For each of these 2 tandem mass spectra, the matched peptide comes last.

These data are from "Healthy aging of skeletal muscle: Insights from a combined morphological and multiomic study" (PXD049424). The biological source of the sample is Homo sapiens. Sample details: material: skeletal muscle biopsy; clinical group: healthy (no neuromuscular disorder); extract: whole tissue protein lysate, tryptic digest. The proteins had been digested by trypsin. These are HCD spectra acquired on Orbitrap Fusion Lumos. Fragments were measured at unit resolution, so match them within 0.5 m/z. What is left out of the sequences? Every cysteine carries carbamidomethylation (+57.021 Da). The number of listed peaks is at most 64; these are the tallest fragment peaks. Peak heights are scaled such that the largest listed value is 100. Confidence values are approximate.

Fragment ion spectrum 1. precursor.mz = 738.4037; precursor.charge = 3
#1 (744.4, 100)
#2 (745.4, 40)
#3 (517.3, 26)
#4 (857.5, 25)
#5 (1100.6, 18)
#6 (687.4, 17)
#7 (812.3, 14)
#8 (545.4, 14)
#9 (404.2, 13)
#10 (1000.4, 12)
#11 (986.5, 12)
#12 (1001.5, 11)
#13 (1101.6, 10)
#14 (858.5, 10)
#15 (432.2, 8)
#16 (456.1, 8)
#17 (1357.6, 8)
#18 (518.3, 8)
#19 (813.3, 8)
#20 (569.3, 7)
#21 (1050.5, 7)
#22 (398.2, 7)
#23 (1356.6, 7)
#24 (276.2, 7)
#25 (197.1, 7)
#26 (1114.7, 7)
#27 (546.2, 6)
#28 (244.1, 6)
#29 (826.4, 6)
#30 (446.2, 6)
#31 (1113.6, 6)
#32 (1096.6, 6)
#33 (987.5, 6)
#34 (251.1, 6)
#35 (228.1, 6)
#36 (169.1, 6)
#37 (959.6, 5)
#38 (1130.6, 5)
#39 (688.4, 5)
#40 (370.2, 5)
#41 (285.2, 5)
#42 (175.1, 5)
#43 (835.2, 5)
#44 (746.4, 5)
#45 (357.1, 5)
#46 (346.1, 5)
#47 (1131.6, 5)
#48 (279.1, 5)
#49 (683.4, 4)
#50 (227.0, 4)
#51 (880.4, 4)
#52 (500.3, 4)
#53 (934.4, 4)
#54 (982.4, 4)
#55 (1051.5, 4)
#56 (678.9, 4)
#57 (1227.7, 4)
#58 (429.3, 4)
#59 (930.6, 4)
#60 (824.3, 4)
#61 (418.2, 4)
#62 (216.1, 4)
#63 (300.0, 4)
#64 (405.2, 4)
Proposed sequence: VGIGAFPTEQINEIGGLLQTR (very high)
Precursor error: +1.8 ppm | Protein match: Adenylosuccinate synthetase isozyme 1 (ADSS1, Q8N142) | Protein's organism: Homo sapiens | Observed mass: 2212.189 Da
Ions assigned: 175.1 is y1 | 276.2 is y2 | 404.2 is y3 | 517.3 is y4 | 687.4 is y6 | 744.4 is y7 | 857.5 is y8 | 429.3 is y8++ | 986.5 is y9 | 1100.6 is y10 | 835.2 is y15++ | 398.2 is b5 | 545.4 is b6 | 1000.4 is b10 | 1113.6 is b11 | 1227.7 is b12 | 1356.6 is b13 | 678.9 is b13++ | 500.3 is y4-NH3 | 370.2 is a5 | 405.2 is y3 13C | 518.3 is y4 13C | 546.2 is b6 13C | 688.4 is y6 13C | 745.4 is y7 13C | 858.5 is y8 13C | 987.5 is y9 13C | 1101.6 is y10 13C

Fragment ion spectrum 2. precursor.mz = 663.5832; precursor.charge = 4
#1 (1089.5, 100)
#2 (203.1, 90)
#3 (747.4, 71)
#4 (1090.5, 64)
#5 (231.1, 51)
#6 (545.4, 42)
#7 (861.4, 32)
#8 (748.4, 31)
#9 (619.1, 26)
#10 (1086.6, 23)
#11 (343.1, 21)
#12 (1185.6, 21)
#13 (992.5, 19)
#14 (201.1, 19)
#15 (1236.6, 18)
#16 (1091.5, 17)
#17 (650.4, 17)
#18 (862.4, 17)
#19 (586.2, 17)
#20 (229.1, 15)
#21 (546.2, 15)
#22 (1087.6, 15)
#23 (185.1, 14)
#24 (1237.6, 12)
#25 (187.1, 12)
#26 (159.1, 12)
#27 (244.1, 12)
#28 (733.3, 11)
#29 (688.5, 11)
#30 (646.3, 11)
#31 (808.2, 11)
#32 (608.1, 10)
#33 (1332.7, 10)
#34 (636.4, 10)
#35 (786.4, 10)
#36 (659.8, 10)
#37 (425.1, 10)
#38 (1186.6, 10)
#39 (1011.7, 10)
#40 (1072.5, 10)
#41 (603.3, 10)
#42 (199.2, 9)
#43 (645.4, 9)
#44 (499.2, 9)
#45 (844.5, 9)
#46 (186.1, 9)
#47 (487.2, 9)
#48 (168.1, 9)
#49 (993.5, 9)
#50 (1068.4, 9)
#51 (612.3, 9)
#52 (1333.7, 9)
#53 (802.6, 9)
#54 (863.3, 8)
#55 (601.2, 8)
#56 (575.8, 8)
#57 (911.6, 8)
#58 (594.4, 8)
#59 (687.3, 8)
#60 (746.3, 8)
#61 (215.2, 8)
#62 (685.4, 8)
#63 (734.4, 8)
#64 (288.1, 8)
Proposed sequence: TEGGATLTVKDDQVFPMNPPKYDK (high); or TEAGATVTVKDDQVFPMNPPKYDK (very low)
The evidence is split between these peptides.
Precursor error: +3.3 ppm | Protein match: Myosin-2 (MYH2, Q9UKX2) | Protein's organism: Homo sapiens | Observed mass: 2650.304 Da
Ions assigned for the first candidate: 425.1 is y3 | 650.4 is y5 | 747.4 is y6 | 861.4 is y7 | 992.5 is y8 | 1089.5 is y9 | 545.4 is y9++ | 1236.6 is y10 | 619.1 is y10++ | 911.6 is y15++ | 608.1 is y15+++ | 1011.7 is y17++ | 1068.4 is y18++ | 746.3 is y19+++ | 231.1 is b2 | 288.1 is b3 | 244.1 is y2-H2O | 1072.5 is y9-NH3 | 499.2 is b6-H2O | 612.3 is b7-H2O | 203.1 is a2 | 748.4 is y6 13C | 862.4 is y7 13C | 993.5 is y8 13C | 1090.5 is y9 13C | 1237.6 is y10 13C